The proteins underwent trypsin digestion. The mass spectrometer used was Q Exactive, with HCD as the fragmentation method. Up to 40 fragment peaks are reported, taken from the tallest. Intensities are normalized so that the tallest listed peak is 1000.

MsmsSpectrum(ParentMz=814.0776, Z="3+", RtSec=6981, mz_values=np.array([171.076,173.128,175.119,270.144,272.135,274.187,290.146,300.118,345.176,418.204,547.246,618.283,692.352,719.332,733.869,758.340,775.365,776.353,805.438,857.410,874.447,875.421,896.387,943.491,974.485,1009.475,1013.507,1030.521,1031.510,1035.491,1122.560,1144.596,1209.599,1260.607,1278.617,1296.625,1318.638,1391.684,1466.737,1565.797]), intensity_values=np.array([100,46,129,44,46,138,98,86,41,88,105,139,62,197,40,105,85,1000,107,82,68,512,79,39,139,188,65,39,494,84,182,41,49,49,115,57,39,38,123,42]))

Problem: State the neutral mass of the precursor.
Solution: By the relation M = (m/z − 1.00728) × 3, M is 2439.211 Da.

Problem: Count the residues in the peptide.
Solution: 23 residues.

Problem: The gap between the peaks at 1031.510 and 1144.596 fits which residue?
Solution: Gap 113.086: leucine or isoleucine (L/I), residue mass 113.084.

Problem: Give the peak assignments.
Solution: y1 +R at 175.119 | y2 +N[Deamidated] at 290.146 | y3 +Q at 418.204 | y4 +E at 547.246 | y5 +A at 618.283 | y6 +T at 719.332 | y7 +G at 776.353 | y8 +V at 875.421 | y9 +V at 974.485 | y10 +G at 1031.510 | y11 +I at 1144.596 | b8 at 896.387 | b9 +L at 1009.475 | b10 +I at 1122.560 | b11 +S at 1209.599 | b12 +S at 1296.625 | b14 +IG at 1466.737 | b14++ at 733.869 | b15 +V at 1565.797 | y2-H2O at 272.135 | y7-H2O at 758.340 | y8-H2O at 857.410 | b2-H2O at 171.076 | b3-H2O at 300.118 | b12-H2O at 1278.617 | int(SSIG) at 345.176 | int(PC[Carbamidomethyl]AHLL) at 692.352

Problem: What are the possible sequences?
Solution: STEPC[Carbamidomethyl]AHLLISSIGVVGTAEQN[Deamidated]R
ID confidence: fairly high, 95%

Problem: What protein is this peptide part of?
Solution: D-dopachrome decarboxylase (Ddt, P80254), residues 53 to 75.

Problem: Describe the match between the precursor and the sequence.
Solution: The expected m/z is 814.0761, making the error +1.9 ppm.

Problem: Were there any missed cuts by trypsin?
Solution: None were missed.